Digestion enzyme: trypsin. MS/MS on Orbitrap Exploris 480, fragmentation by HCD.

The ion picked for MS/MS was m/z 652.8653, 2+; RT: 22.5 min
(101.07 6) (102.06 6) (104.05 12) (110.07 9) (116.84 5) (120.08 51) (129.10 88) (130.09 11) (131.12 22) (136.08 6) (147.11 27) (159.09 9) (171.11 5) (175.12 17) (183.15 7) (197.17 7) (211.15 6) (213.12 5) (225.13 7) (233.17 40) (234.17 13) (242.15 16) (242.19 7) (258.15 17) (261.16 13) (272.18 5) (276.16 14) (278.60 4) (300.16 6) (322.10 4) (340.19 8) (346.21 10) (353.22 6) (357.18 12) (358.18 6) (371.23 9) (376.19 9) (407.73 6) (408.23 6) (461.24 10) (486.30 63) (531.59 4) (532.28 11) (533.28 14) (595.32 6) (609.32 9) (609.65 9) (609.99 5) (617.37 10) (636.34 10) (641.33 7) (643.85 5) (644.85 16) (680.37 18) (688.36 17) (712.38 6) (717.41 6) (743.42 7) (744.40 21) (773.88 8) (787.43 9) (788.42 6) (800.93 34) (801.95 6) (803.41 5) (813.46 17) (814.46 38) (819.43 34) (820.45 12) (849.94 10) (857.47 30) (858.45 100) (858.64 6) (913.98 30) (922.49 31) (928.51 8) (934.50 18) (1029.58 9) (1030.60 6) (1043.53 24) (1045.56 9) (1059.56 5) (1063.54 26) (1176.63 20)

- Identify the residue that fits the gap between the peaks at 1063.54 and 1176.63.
  For a gap of 113.09, the match is leucine or isoleucine (L/I), with residue mass 113.08.

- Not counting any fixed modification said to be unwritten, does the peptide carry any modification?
  No, nothing to report.

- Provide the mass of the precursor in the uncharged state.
  (m/z − 1.00728) × 2 = 1303.716 Da.

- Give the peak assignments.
  147.11 y_1, 276.16 y_2, 486.30 y_4, 688.36 y_6, 787.43 y_7, 934.50 y_8, 1063.54 y_9, 532.28 y_9 2+, 1176.63 y_10, 242.19 b_2, 371.23 b_3, 617.37 b_5, 819.43 b_7, 1029.58 b_9, 129.10 y_1-H2O, 130.09 y_1-NH3, 258.15 y_2-H2O, 353.22 b_3-H2O, 643.85 parent-H2O 2+, 340.19 int. PIE, 102.06 imm(E), 120.08 imm(F)

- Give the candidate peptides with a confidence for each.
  {"KLEFVSDPIEK": "very high, 99%"}
Likely co-fragmented peptide: FLDNPALADGAAK/2 at m/z 651.84, with 261.16 b_2, 346.21 y_4, 376.19 b_3, 461.24 y_5, 813.46 y_9